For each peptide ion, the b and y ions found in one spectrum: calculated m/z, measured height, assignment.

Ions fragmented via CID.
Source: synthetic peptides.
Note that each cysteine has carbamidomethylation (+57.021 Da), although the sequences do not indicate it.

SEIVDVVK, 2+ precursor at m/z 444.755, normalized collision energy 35
217.082	44	b2
330.166	12	b3
336.718	3	y6++
345.250	2	y3
429.234	3	b4
460.277	6	y4
559.345	35	y5
672.429	100	y6
742.398	2	b7

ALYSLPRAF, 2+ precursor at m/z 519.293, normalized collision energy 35
185.128	7	b2
348.192	9	b3
393.224	2	y3
427.232	43	y7++
435.224	8	b4
436.753	3	b8++
483.774	2	y8++
490.277	100	y4
548.308	32	b5
603.361	12	y5
690.393	25	y6
801.462	2	b7
853.457	25	y7
872.499	2	b8

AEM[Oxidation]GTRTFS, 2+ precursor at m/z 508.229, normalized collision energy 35
201.087	8	b2
253.118	8	y2
348.122	14	b3
354.166	3	y3
382.174	8	b7++
405.144	5	b4
408.189	51	y7++
455.708	100	b8++
472.711	11	y8++
611.315	5	y5
662.293	57	b6
668.336	38	y6
763.340	19	b7
815.372	27	y7
910.409	8	b8

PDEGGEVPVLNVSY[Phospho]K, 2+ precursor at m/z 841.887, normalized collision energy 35
342.130	6	b3
390.142	4	y2
399.151	4	b4
456.173	4	b5
477.174	9	y3
500.249	2	y8++
549.783	3	y9++
576.243	8	y4
585.215	13	b6
614.305	2	y10++
642.815	4	y11++
671.326	3	y12++
684.284	40	b7
690.286	12	y5
735.847	6	y13++
781.336	6	b8
793.361	19	y14++
803.370	17	y6
880.405	6	b9
902.438	3	y7
993.489	6	b10
999.491	100	y8
1098.559	20	y9
1107.532	8	b11
1206.600	8	b12
1227.602	1	y10
1284.624	5	y11
1293.632	3	b13
1341.645	8	y12
1536.662	4	b14

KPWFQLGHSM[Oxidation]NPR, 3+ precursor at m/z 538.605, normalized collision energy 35
226.155	6	b2
272.172	3	y2
344.184	2	b5++
379.174	6	y6++
386.215	2	y3
407.685	5	y7++
412.234	1	b3
464.227	5	y8++
497.767	9	b8++
528.256	3	y9++
533.250	17	y4
559.303	5	b4
601.790	26	y10++
614.800	1	b10++
620.282	26	y5
671.822	6	b11++
687.361	4	b5
694.830	36	y11++
720.348	1	b12++
743.356	100	y12++
757.341	6	y6
800.445	2	b6
814.362	7	y7
857.467	6	b7
927.447	2	y8

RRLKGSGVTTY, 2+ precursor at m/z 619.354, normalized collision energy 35
283.129	13	y2
313.210	7	b2
349.725	7	b6++
378.235	7	b7++
384.177	7	y3
426.294	17	b3
427.770	20	b8++
478.293	23	b9++
528.817	100	b10++
554.389	20	b4
684.320	3	y7
755.464	7	b7
812.415	13	y8
925.499	10	y9
1081.600	7	y10

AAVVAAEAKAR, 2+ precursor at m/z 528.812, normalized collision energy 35
175.119	6	y1
242.150	31	b3
246.156	9	y2
287.669	2	y5++
323.188	6	y6++
341.218	16	b4
358.706	19	y7++
374.251	13	y3
408.240	72	y8++
412.255	17	b5
441.756	2	b10++
445.288	32	y4
457.775	50	y9++
483.293	10	b6
493.293	14	y10++
574.331	31	y5
612.335	8	b7
645.368	67	y6
683.372	7	b8
716.405	100	y7
811.467	1	b9
815.473	42	y8
882.504	7	b10
914.542	5	y9

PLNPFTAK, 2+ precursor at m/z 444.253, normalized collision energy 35
211.144	25	b2
319.198	3	y3
325.187	25	b3
422.240	3	b4
563.319	44	y5
677.362	100	y6
741.393	3	b7
790.446	15	y7

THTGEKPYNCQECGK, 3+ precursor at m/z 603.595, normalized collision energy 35
239.114	24	b2
340.162	3	b3
364.165	4	y3
493.208	1	y4
578.232	9	y9++
594.759	1	b10++
642.279	4	y10++
723.309	1	b12++
735.311	45	y12++
781.297	3	y6
785.835	100	y13++
831.835	3	b14++
895.340	1	y7
1155.456	4	y9